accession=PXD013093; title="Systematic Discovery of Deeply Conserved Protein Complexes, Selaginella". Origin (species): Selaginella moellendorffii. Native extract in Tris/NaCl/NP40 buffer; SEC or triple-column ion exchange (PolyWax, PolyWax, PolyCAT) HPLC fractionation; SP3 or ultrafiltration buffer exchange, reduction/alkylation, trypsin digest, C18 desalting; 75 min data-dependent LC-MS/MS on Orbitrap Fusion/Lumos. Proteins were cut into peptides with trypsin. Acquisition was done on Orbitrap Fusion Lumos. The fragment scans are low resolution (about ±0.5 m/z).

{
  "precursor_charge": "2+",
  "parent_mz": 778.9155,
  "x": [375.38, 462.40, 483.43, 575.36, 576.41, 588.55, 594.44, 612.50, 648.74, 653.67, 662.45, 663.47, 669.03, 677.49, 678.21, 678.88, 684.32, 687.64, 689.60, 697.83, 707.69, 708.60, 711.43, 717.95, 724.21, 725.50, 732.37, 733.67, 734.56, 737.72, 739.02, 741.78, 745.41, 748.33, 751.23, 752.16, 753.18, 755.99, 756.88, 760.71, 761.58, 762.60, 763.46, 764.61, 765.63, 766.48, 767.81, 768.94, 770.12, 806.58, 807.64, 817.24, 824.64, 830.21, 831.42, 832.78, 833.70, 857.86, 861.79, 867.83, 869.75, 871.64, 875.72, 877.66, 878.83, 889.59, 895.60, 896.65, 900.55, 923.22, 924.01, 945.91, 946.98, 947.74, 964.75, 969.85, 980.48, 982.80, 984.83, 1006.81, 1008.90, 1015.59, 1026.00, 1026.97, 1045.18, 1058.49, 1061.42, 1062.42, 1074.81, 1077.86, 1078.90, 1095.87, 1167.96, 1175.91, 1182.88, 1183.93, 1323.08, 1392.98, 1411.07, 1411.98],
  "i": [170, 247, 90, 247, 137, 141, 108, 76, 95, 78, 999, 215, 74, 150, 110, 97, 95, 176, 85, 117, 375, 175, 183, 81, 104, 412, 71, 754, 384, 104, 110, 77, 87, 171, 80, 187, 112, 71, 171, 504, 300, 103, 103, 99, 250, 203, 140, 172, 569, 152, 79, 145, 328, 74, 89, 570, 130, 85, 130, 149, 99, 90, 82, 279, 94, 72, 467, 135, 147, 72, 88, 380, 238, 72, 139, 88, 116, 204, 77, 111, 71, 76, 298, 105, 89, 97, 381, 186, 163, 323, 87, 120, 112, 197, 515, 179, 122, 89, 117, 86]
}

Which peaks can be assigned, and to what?
375.38 -> y3 +DIK; 462.40 -> y4 +S; 575.36 -> y5 +I; 662.45 -> y6 +S; 733.67 -> y7 +A; 832.78 -> y8 +V; 945.91 -> y9 +I; 1074.81 -> y10 +E; 1175.91 -> y11 +T; 588.55 -> y11++; 1323.08 -> y12 +F; 483.43 -> b4; 612.50 -> b5 +E; 725.50 -> b6 +I; 824.64 -> b7 +V; 895.60 -> b8 +A; 982.80 -> b9 +S; 1095.87 -> b10 +I; 1182.88 -> b11 +S; 1411.07 -> b13 +DI; 594.44 -> b5-H2O; 707.69 -> b6-H2O; 806.58 -> b7-H2O; 877.66 -> b8-H2O; 964.75 -> b9-H2O; 1077.86 -> b10-H2O; 1392.98 -> b13-H2O; 770.12 -> p-H2O++; 663.47 -> y6 isotope; 708.60 -> b6-H2O isotope; 734.56 -> y7 isotope; 807.64 -> b7-H2O isotope; 833.70 -> y8 isotope; 878.83 -> b8-H2O isotope; 896.65 -> b8 isotope; 946.98 -> y9 isotope; 1078.90 -> b10-H2O isotope; 1183.93 -> b11 isotope; 1411.98 -> b13 isotope

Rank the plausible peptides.
SFFTEIVASISDIK (confident)

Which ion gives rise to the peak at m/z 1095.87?
That peak, m/z 1095.87, is b10: the first 10 residues (SFFTEIVASI), charge 1+.

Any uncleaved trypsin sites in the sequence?
There are none.